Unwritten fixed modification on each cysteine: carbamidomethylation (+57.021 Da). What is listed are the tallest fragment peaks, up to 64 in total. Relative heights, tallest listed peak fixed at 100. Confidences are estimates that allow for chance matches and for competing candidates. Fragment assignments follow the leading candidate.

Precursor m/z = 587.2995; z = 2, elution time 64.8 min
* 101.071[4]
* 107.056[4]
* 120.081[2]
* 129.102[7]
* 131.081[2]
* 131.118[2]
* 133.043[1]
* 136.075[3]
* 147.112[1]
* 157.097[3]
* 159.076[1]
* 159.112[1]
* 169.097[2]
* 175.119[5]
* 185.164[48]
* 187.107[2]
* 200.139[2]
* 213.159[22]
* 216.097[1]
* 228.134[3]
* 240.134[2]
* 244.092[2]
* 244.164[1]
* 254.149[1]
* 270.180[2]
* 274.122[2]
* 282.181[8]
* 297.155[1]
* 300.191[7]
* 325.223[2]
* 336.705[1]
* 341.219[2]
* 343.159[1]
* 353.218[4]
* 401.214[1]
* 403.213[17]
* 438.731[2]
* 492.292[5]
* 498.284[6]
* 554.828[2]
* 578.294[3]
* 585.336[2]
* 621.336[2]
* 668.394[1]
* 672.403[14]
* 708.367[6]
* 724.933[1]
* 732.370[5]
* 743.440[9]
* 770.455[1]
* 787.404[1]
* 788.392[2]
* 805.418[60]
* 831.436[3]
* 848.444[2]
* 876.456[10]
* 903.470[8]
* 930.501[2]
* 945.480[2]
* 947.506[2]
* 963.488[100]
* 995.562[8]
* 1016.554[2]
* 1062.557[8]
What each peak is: 175.119 (y1), 401.214 (y3), 732.370 (y6), 831.436 (y7), 930.501 (y8), 244.092 (b2), 343.159 (b3), 101.071 (a1), 216.097 (a2), 578.294 (precursor-H2O++)
Potential peptides: {"QDVVSMLPER": "fairly high"}
PTMs: none
Matched intensity: 6%
Cleavages seen: 5 of 9
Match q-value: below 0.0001
Source protein: RagB/SusD family nutrient uptake outer membrane protein (DWX27_11320, A0AAQ0LNP2)
Residues: 39-48
Organism: Bacteroides intestinalis
Probable co-eluting peptide: GVLCAPITVSR/2 at m/z 586.83, with 157.097 (b2), 270.180 (b3), 672.403 (y6), 743.440 (y7), 903.470 (y8), 1016.554 (y9)

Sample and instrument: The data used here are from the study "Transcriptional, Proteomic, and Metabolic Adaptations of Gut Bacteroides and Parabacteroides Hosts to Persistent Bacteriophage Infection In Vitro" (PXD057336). Proteins were proteolysed with trypsin. Instrument = Orbitrap Exploris 480; fragmentation = HCD.